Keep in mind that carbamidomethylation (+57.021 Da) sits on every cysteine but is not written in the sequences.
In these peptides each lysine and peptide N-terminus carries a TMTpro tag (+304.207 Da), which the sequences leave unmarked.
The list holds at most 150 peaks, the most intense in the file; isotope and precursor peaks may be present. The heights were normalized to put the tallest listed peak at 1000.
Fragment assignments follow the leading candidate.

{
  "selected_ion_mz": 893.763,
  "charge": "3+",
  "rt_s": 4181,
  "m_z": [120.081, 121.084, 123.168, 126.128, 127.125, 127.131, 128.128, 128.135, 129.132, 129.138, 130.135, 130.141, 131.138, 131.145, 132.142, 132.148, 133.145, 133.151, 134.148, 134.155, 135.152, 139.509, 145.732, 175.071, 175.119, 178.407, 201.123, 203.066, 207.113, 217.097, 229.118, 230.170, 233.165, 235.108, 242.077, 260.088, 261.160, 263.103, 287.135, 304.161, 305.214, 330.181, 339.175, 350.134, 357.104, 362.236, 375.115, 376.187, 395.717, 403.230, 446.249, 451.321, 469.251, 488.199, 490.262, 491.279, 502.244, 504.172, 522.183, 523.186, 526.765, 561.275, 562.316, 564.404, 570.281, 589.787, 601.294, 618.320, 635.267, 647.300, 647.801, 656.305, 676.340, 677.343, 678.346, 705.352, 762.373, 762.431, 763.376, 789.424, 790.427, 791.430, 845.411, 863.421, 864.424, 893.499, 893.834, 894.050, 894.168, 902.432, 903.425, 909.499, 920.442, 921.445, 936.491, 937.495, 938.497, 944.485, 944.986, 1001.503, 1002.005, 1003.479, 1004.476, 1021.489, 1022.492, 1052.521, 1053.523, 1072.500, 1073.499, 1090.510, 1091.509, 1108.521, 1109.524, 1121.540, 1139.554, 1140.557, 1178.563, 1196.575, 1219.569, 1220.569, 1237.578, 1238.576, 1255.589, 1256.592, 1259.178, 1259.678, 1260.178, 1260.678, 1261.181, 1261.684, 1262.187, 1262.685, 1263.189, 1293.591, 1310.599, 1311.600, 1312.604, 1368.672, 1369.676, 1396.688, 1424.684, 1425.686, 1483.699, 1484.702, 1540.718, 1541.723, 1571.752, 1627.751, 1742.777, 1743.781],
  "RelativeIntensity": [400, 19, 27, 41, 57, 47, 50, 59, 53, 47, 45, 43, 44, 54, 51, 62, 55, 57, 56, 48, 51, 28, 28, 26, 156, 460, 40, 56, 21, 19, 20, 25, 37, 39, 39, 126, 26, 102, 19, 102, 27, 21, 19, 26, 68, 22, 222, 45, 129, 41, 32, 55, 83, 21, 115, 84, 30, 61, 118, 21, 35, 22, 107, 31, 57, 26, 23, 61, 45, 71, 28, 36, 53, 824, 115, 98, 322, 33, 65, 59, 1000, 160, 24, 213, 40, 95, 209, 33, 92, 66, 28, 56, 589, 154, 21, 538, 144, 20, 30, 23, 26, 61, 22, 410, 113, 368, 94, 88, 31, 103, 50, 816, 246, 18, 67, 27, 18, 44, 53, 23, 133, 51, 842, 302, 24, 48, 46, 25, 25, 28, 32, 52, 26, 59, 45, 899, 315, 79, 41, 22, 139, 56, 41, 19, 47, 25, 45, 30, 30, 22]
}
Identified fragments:
| m/z | ion |
|---|---|
| 120.081 | immonium F |
| 121.084 | immonium F iso1 |
| 126.128 | reporter ion |
| 127.125 | reporter ion |
| 127.131 | reporter ion |
| 128.128 | reporter ion |
| 128.135 | reporter ion |
| 129.132 | reporter ion |
| 129.138 | reporter ion |
| 130.135 | reporter ion |
| 130.141 | reporter ion |
| 131.138 | reporter ion |
| 131.145 | reporter ion |
| 132.142 | reporter ion |
| 132.148 | reporter ion |
| 133.145 | reporter ion |
| 133.151 | reporter ion |
| 134.148 | reporter ion |
| 134.155 | reporter ion |
| 135.152 | reporter ion |
| 175.071 | internal DS-CO |
| 175.119 | y1 |
| 201.123 | internal DL-CO |
| 203.066 | internal DS |
| 207.113 | internal FS-CO |
| 217.097 | internal FS-H2O |
| 229.118 | internal DL |
| 233.165 | internal LF-CO |
| 235.108 | internal FS |
| 242.077 | internal DSG-H2O |
| 260.088 | internal DSG |
| 261.160 | internal LF |
| 263.103 | internal FD |
| 287.135 | y2-NH3 |
| 304.161 | y2 |
| 305.214 | cleaved tag |
| 350.134 | internal FDS |
| 362.236 | b1 |
| 375.115 | internal DSGD |
| 376.187 | internal DLF |
| 403.230 | y3 |
| 490.262 | y4 |
| 491.279 | b2 |
| 502.244 | y10-H2O++ |
| 562.316 | b3 |
| 601.294 | y5-NH3 |
| 618.320 | y5 |
| 677.343 | b4 |
| 678.346 | b4 iso1 |
| 705.352 | y6 |
| 762.373 | y7 |
| 762.431 | a5 |
| 763.376 | y7 iso1 |
| 790.427 | b5 |
| 791.430 | b5 iso1 |
| 845.411 | y8-H2O |
| 863.421 | y8 |
| 864.424 | y8 iso1 |
| 902.432 | y9-H2O |
| 909.499 | a6 |
| 920.442 | y9 |
| 921.445 | y9 iso1 |
| 937.495 | b6 |
| 938.497 | b6 iso1 |
| 1003.479 | y10-H2O |
| 1004.476 | y10-H2O iso1 |
| 1021.489 | y10 |
| 1022.492 | y10 iso1 |
| 1052.521 | b7 |
| 1053.523 | b7 iso1 |
| 1090.510 | y11-H2O |
| 1091.509 | y11-H2O iso1 |
| 1108.521 | y11 |
| 1109.524 | y11 iso1 |
| 1121.540 | b8-H2O |
| 1139.554 | b8 |
| 1140.557 | b8 iso1 |
| 1178.563 | b9-H2O |
| 1196.575 | b9 |
| 1237.578 | y12-H2O |
| 1238.576 | y12-H2O iso1 |
| 1255.589 | y12 |
| 1256.592 | y12 iso1 |
| 1293.591 | b10-H2O |
| 1311.600 | b10 |
| 1312.604 | b10 iso1 |
| 1368.672 | y13 |
| 1369.676 | y13 iso1 |
| 1396.688 | a11 |
| 1424.684 | b11 |
| 1425.686 | b11 iso1 |
| 1483.699 | y14 |
| 1484.702 | y14 iso1 |
| 1540.718 | y15 |
| 1541.723 | y15 iso1 |
| 1571.752 | b12 |
| 1627.751 | y16 |
| 1742.777 | y17 |
| 1743.781 | y17 iso1 |
Proposed peptide: GEADLFDSGDIFSTGTGSQSVER
Probability: 99%
PTMs: only the fixed ones; Calculated monoisotopic mass: 2678.2632 Da; Intensity explained: 82%; Bond coverage: 22 of 22; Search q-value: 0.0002; Order taken from the database: none

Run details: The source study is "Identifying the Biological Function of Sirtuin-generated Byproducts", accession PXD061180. Organism: Homo sapiens. Protease used: trypsin. Peptides were fragmented with HCD and the spectra were recorded on Orbitrap Fusion Lumos.